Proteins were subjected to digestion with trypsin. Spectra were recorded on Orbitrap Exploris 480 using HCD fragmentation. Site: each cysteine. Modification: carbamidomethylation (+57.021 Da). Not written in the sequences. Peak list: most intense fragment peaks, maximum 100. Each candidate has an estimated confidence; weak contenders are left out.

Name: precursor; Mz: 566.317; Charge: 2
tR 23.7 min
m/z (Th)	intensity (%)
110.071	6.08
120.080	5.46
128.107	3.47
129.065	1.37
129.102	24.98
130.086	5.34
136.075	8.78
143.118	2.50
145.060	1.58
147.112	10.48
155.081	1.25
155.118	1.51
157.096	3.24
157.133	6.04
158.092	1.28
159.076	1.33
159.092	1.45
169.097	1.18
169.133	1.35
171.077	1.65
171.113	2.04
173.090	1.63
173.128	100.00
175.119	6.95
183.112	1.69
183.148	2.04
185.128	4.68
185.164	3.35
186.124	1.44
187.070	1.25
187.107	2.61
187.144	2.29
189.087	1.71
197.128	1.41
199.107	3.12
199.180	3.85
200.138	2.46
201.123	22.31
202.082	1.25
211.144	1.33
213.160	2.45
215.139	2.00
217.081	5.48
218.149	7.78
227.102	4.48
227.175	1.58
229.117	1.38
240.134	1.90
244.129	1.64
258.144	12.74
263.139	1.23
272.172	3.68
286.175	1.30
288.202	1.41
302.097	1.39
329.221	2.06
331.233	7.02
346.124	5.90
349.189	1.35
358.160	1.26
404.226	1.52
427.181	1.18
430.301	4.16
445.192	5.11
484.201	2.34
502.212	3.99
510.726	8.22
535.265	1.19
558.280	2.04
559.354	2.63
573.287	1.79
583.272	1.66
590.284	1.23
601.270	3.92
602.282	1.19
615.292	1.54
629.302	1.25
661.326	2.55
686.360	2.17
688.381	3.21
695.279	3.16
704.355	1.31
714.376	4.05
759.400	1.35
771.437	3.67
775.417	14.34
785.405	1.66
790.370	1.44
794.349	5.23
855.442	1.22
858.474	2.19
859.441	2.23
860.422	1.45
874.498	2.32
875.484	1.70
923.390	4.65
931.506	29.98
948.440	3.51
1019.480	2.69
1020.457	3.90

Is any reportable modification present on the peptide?
No modification to report.

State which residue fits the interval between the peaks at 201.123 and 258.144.
Delta = 57.021; match: glycine (G) (residue mass 57.021).

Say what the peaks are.
129.10 = y1-H2O+, 130.09 = y1-NH3+, 147.11 = y1+, 157.10 = int(VG), 169.10 = int(VS-H2O), 173.13 = a2+, 183.11 = b2-H2O+, 185.16 = int(VL-CO), 187.11 = int(VS), 189.09 = int(SE-CO), 200.14 = y2-H2O+, 201.12 = b2+, 213.16 = int(VL), 217.08 = int(SE), 218.15 = y2+, 229.12 = int(EV), 240.13 = b3-H2O+, 244.13 = int(GVS), 258.14 = b3+, 331.23 = y3+, 346.12 = int(SEE), 358.16 = int(EEV), 430.30 = y4+, 445.19 = int(VSEE), 573.29 = b6+, 688.38 = y6+, 775.42 = y7+, 931.51 = y9+

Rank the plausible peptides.
- TVGVSEEVLAK [very strong]
Further peaks fit a co-eluting peptide: IAGTEAADWAK, charge 2, m/z 566.79; its peaks: 185.13 = b2+, 404.23 = y3+, 661.33 = y6+, 790.37 = y7+, 948.44 = y9+, 1019.48 = y10+